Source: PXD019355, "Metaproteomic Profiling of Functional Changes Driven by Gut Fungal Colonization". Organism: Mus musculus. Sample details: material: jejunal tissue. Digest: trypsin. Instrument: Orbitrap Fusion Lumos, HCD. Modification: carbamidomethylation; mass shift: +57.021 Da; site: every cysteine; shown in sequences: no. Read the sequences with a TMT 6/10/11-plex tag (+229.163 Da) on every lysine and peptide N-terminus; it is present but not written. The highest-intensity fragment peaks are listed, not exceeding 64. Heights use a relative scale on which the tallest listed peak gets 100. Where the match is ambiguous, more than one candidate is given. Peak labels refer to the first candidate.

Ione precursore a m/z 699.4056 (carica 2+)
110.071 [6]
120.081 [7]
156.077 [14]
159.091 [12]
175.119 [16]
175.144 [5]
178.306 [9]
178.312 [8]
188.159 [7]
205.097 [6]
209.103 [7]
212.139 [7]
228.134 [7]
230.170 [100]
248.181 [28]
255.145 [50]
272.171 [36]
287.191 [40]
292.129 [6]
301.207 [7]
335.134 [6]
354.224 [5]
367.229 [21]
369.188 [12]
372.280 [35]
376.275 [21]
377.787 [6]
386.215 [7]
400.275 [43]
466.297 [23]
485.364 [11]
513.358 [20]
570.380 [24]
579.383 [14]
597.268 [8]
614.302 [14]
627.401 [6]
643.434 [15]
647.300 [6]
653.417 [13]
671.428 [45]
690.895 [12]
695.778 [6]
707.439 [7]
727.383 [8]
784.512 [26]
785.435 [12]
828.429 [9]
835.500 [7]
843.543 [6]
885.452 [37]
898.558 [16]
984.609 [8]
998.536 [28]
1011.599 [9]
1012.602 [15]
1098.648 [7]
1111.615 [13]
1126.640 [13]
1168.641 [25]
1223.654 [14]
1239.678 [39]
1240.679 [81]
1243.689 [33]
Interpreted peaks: 230.170 (whole tag) | 255.145 (y2-NH3) | 671.428 (b5) | 400.275 (b2) | 287.191 (b1) | 885.452 (y8) | 272.171 (y2) | 372.280 (a2) | 998.536 (y9) | 784.512 (b6) | 570.380 (b4) | 513.358 (b3) | 898.558 (b7) | 175.119 (y1) | 1012.602 (b8) | 643.434 (a5) | 614.302 (y5) | 1126.640 (b9) | 653.417 (b5-H2O) | 1111.615 (y10) | 690.895 (precursor-NH3(2+)) | 369.188 (y3-NH3) | 485.364 (a3) | 828.429 (y7) | 984.609 (a8) | 597.268 (y5-NH3) | 727.383 (y6) | 228.134 (LN internal) | 1098.648 (a9) | 386.215 (y3)
ID: GLLGTLNNNPR, 99%
Modifications: only the fixed ones
Calculated monoisotopic mass: 1396.7990 Da
Mass error: -1.6 ppm
Share of listed intensity explained: 59%
Cleavages seen: 10 of 10
From protein: Sushi domain-containing protein 2 (Susd2, Q9DBX3)
Protein's organism: Mus musculus
Order not shown by the fragments: none